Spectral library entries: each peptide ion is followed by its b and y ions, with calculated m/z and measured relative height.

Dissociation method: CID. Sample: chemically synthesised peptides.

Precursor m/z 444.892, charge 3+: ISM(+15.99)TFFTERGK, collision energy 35
[147.113,4] "y1";
[180.621,7] "y3++";
[201.123,41] "b2";
[204.134,3] "y2";
[245.143,2] "y4++";
[295.666,9] "y5++";
[348.159,3] "b3";
[360.235,11] "y3";
[369.201,17] "y6++";
[442.735,1] "y7++";
[449.206,2] "b4";
[489.278,11] "y4";
[493.259,51] "y8++";
[565.271,7] "b9++";
[566.776,223] "y9++";
[590.326,26] "y5";
[593.782,13] "b10++";
[596.275,10] "b5";
[610.292,1000] "y10++";
[737.394,12] "y6";
[743.343,5] "b6";
[844.391,1] "b7";
[884.462,2] "y7";
[973.434,1] "b8";
[985.510,2] "y8"

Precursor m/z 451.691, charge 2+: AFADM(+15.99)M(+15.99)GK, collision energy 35
[147.113,19] "y1";
[204.134,13] "y2";
[219.113,285] "b2";
[290.150,73] "b3";
[307.120,7] "y5++";
[342.638,159] "y6++";
[351.170,34] "y3";
[405.177,44] "b4";
[416.172,168] "y7++";
[498.205,68] "y4";
[552.212,12] "b5";
[613.232,238] "y5";
[684.269,1000] "y6";
[699.248,24] "b6";
[756.269,50] "b7";
[831.338,11] "y7"

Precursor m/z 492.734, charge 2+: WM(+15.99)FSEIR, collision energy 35
[175.119,84] "y1";
[288.203,349] "y2";
[326.177,2] "y5++";
[334.122,312] "b2";
[399.694,18] "y6++";
[417.246,54] "y3";
[481.190,72] "b3";
[504.278,172] "y4";
[568.222,15] "b4";
[651.346,1000] "y5";
[697.265,102] "b5";
[798.381,134] "y6";
[810.349,23] "b6"

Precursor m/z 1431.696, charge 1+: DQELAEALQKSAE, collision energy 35
[434.225,57] "y4";
[486.219,44] "b4";
[557.257,88] "b5";
[562.283,104] "y5";
[675.367,173] "y6";
[686.299,119] "b6";
[746.404,244] "y7";
[757.336,483] "b7";
[870.420,766] "b8";
[875.447,126] "y8";
[946.484,140] "y9";
[998.479,343] "b9";
[1059.568,166] "y10";
[1126.574,90] "b10";
[1188.611,74] "y11";
[1213.606,1000] "b11";
[1284.643,638] "b12";
[1316.669,443] "y12"

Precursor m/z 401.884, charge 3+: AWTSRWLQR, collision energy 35
[152.092,1] "y2++";
[175.119,8] "y1";
[208.634,1] "y3++";
[258.124,170] "b2";
[301.656,13] "b5++";
[301.674,13] "y4++";
[303.178,14] "y2";
[359.171,13] "b3";
[379.725,11] "y5++";
[394.696,2] "b6++";
[416.262,8] "y3";
[423.241,59] "y6++";
[446.203,2] "b4";
[451.238,7] "b7++";
[473.764,1000] "y7++";
[515.267,15] "b8++";
[566.804,44] "y8++";
[602.305,7] "b5";
[602.341,7] "y4";
[788.384,1] "b6";
[901.468,1] "b7"

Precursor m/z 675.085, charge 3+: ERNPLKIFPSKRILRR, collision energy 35
[249.127,2] "b4++";
[279.198,9] "y4++";
[286.151,54] "b2";
[331.220,22] "y2";
[357.248,14] "y5++";
[369.716,9] "b6++";
[400.194,77] "b3";
[421.296,11] "y6++";
[426.259,12] "b7++";
[444.304,13] "y3";
[497.247,17] "b4";
[499.793,22] "b8++";
[513.338,16] "y8++";
[548.319,11] "b9++";
[557.388,42] "y4";
[586.872,34] "y9++";
[610.331,34] "b5";
[643.414,358] "y10++";
[707.462,26] "y11++";
[713.489,21] "y5";
[733.933,83] "b12++";
[738.426,18] "b6";
[764.004,13] "y12++";
[790.475,27] "b13++";
[812.530,209] "y13++";
[847.017,88] "b14++";
[851.510,17] "b7";
[869.552,250] "y14++";
[925.068,1000] "b15++";
[947.602,15] "y15++";
[998.578,18] "b8";
[1025.669,8] "y8";
[1095.631,6] "b9";
[1182.663,3] "b10";
[1310.758,7] "b11";
[1693.027,4] "b14"

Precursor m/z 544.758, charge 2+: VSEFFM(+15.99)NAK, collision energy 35
[187.108,167] "b2";
[218.150,32] "y2";
[240.118,1] "y4++";
[313.652,51] "y5++";
[316.150,105] "b3";
[332.193,149] "y3";
[387.186,31] "y6++";
[451.707,273] "y7++";
[463.219,222] "b4";
[479.228,313] "y4";
[495.223,283] "y8++";
[610.287,69] "b5";
[626.297,834] "y5";
[757.323,59] "b6";
[773.365,1000] "y6";
[871.365,17] "b7";
[902.408,841] "y7";
[942.403,69] "b8";
[989.440,312] "y8"

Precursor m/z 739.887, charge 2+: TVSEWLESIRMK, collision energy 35
[278.153,58] "y2";
[288.155,35] "b3";
[382.210,37] "y6++";
[417.198,67] "b4";
[434.254,234] "y3";
[531.792,97] "y8++";
[547.338,153] "y4";
[596.313,157] "y9++";
[601.314,70] "b10++";
[603.277,65] "b5";
[634.370,421] "y5";
[639.829,1000] "y10++";
[689.363,99] "y11++";
[716.361,102] "b6";
[763.413,491] "y6";
[845.404,41] "b7";
[876.497,420] "y7";
[932.436,28] "b8";
[1045.520,66] "b9";
[1062.576,298] "y8";
[1191.619,53] "y9";
[1201.621,134] "b10";
[1278.651,237] "y10";
[1332.662,79] "b11";
[1377.719,1] "y11"